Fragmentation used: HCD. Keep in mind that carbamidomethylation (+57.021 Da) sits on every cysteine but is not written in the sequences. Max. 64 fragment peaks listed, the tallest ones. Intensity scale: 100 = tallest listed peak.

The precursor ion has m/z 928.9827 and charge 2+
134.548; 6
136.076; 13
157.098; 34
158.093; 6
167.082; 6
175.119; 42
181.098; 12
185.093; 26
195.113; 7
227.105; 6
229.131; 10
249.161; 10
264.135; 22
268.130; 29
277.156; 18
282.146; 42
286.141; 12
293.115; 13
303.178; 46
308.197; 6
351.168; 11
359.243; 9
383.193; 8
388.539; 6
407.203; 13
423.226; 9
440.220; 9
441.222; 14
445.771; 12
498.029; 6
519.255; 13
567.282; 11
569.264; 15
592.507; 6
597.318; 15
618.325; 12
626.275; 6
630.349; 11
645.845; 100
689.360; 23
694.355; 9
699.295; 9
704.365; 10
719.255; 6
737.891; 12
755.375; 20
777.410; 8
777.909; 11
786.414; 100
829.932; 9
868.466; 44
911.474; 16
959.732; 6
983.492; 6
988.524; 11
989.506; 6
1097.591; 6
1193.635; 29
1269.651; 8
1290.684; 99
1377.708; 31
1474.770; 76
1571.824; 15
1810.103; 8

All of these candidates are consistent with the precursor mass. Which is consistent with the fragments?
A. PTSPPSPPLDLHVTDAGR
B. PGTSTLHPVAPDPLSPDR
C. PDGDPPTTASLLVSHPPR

Final answer: A, PTSPPSPPLDLHVTDAGR.

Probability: 0.99
Interpreted peaks:
| m/z | ion |
|---|---|
| 175.119 | y1 |
| 303.178 | y3 |
| 519.255 | y5 |
| 618.325 | y6 |
| 755.375 | y7 |
| 868.466 | y8 |
| 983.492 | y9 |
| 1193.635 | y11 |
| 597.318 | y11++ |
| 1290.684 | y12 |
| 645.845 | y12++ |
| 1377.708 | y13 |
| 689.360 | y13++ |
| 1474.770 | y14 |
| 737.891 | y14++ |
| 1571.824 | y15 |
| 786.414 | y15++ |
| 829.932 | y16++ |
| 286.141 | b3 |
| 383.193 | b4 |
| 567.282 | b6 |
| 989.506 | b10 |
| 158.093 | y1-NH3 |
| 777.410 | y15-H2O++ |
| 181.098 | b2-H2O |
| 268.130 | b3-H2O |
| 157.098 | internal SP-CO |
| 167.082 | internal SP-H2O |
| 185.093 | internal SP |
| 195.113 | internal PP |
| 264.135 | internal SPP-H2O |
| 282.146 | internal SPP |
| 308.197 | internal PPL |
| 423.226 | internal PPLD |
| 777.909 | y15-H2O++ isotope |